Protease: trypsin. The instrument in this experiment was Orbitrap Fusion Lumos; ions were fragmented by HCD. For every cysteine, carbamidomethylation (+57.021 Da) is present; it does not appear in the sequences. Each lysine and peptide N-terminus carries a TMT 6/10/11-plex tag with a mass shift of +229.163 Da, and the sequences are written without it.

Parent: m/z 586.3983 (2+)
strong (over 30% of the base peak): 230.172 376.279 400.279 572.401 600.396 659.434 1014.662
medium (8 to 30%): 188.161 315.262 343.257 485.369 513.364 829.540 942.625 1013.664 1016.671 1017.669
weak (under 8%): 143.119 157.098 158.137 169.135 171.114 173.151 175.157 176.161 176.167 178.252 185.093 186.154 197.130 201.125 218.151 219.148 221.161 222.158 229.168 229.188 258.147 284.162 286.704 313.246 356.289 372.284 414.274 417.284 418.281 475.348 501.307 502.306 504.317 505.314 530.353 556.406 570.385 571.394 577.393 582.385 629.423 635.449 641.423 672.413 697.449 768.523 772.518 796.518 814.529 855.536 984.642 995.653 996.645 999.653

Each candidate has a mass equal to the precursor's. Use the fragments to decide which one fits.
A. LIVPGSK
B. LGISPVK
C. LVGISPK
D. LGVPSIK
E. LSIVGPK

Which one? B, LGISPVK. Matched b and y ions per candidate: 4 for A, 12 for B, 4 for C, 6 for D and 6 for E.

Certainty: secure, 99%
Interpreted peaks:
- 230.172: intact tag
- 572.401: y3
- 400.279: b2
- 376.279: y1
- 659.434: y4
- 600.396: b4
- 513.364: b3
- 829.540: y6
- 485.369: a3
- 315.262: a1
- 343.257: b1
- 768.523: a6
- 796.518: b6
- 475.348: y2
- 582.385: b4-H2O
- 772.518: y5
- 372.284: a2
- 169.135: PV-CO internal
- 157.098: SP-CO internal
- 641.423: y4-H2O
- 185.093: SP internal
- 697.449: b5
- 201.125: IS internal
- 143.119: GI-CO internal
- 197.130: PV internal
- 284.162: SPV internal
- 577.393: precursor-H2O++
- 258.147: GIS internal
- 171.114: GI internal